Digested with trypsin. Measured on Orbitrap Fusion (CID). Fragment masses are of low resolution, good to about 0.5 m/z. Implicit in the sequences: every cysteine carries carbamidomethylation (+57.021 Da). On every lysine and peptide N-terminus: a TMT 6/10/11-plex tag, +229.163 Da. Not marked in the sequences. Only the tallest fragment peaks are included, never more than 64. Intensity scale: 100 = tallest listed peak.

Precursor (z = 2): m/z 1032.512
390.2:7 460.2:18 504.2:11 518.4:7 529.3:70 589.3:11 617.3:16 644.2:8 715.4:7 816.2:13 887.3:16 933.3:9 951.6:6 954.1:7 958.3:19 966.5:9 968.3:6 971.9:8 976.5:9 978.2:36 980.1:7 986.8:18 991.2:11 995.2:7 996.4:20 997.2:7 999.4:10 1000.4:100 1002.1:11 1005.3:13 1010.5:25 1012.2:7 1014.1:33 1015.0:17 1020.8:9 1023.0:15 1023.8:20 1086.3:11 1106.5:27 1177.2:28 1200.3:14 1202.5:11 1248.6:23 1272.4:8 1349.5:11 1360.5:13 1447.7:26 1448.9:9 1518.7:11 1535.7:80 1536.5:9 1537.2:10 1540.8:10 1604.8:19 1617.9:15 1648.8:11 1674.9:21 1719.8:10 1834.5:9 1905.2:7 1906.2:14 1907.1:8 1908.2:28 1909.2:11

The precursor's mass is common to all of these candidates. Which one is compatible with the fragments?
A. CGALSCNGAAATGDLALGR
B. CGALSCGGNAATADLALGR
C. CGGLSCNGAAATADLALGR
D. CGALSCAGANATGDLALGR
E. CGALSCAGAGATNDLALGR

Final answer: C, CGGLSCNGAAATADLALGR. Match counts for b and y ions: 9 for A, 17 for B, 23 for C, 9 for D and 9 for E.

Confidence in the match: 99%
Assignments:
529.3  y5
644.2  y6
715.4  y7
816.2  y8
887.3  y9
958.3  y10
1360.5  y14
1447.7  y15
1617.9  y17
1674.9  y18
390.2  b1
504.2  b3
617.3  b4
978.2  b7
1106.5  b9
1248.6  b11
1349.5  b12
1535.7  b14
1648.8  b15
1719.8  b16
1518.7  b14-NH3
589.3  a4
1023.8  parent-H2O(2+)